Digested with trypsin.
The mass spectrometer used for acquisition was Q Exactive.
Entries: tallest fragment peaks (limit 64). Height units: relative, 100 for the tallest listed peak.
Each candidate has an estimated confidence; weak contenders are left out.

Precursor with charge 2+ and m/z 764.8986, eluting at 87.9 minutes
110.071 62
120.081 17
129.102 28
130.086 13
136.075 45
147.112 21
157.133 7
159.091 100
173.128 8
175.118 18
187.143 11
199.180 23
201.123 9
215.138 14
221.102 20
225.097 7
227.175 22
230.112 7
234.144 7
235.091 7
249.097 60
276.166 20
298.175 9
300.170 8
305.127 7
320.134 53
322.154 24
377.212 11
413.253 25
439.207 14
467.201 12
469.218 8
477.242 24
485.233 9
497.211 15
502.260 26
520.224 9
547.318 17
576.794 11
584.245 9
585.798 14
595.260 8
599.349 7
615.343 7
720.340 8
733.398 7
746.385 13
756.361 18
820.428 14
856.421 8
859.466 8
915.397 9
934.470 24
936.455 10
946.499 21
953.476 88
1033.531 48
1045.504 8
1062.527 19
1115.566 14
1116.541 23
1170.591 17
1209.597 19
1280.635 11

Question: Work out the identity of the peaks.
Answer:
* 147.112 = y1
* 234.144 = y2
* 856.421 = y8
* 953.476 = y9
* 477.242 = y9++
* 1116.541 = y10
* 227.175 = b2
* 413.253 = b3
* 129.102 = y1-H2O
* 130.086 = y1-NH3
* 936.455 = y9-NH3
* 199.180 = a2
* 520.224 = int PGNNH
* 110.071 = immonium H
* 136.075 = immonium Y
* 159.091 = immonium W

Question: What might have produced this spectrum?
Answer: LLWYPGNNHSLSK (99%)

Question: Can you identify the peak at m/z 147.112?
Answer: The signal at m/z 147.112 corresponds to y1, namely the last residue (K), charge 1+.